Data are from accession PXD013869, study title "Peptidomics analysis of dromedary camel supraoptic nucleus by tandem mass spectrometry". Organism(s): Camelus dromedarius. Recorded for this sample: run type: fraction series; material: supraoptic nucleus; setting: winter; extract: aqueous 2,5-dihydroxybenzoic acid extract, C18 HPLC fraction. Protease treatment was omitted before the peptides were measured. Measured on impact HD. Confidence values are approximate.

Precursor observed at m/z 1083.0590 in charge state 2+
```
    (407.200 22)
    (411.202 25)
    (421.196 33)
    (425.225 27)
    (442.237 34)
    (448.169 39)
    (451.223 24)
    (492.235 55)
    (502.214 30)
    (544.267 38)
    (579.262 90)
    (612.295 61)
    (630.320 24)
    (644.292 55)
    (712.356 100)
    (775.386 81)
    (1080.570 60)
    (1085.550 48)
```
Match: LDLDSPAPVTAPAAAPVSASSDL
Confidence: strong
Other candidates: none
Mods: none; Formula: C94H153N23O35; Mass error: +6.2 ppm; Bond coverage: 7 of 22; Order not fixed by the main ion series: L1-S5, P6-A7, P8-A11, P12-A15, P16-V17, S20-L23
Fragment annotation:
y4	421.20
y5	492.24
b5	544.27
y6	579.26
b7	712.36
y8	775.39
b11	1080.57
y12	1085.55